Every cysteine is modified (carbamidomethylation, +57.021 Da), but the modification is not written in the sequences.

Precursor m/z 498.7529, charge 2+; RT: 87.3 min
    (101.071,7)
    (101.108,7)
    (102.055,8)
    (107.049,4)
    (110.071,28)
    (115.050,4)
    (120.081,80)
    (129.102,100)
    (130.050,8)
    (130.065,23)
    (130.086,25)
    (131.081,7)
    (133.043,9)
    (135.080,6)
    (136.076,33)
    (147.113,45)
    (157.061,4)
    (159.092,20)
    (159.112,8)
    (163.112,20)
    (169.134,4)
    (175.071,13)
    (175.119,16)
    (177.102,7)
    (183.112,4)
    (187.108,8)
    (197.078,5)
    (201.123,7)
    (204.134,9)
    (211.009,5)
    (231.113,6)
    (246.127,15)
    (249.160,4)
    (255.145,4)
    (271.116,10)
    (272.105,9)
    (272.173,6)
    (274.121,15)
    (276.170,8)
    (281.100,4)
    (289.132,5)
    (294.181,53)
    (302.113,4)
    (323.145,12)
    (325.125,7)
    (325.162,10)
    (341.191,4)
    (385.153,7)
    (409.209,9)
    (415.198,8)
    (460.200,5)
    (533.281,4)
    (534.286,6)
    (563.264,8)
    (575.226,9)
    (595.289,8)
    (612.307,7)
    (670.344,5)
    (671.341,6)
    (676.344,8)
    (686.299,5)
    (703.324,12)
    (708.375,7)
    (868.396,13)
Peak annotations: 147.113 is y1, 294.181 is y2, 409.209 is y3, 595.289 is y4, 708.375 is y5, 868.396 is y6, 289.132 is b2, 703.324 is b5, 129.102 is y1-18, 130.086 is y1-17, 276.170 is y2-18, 272.105 is b2-17, 686.299 is b5-17, 101.108 is a1, 415.198 is int LWD, 460.200 is int CLW, 575.226 is int CLWD, 120.081 is immonium F, 133.043 is immonium C(cam), 159.092 is immonium W
Likeliest peptide: KCLWDFK
Estimated confidence: 0.99
Other candidates: none
Mods: only the fixed ones
Molecular formula: C47H69N11O11S
Calculated mass: 995.4899 Da
Mass error: +1.4 ppm
Matched intensity: 53%
Bonds covered: 6 of 6
Order taken from the database: none

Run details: organism=Homo sapiens. The protein sample was treated with trypsin for digestion. Precursor fragmentation: HCD.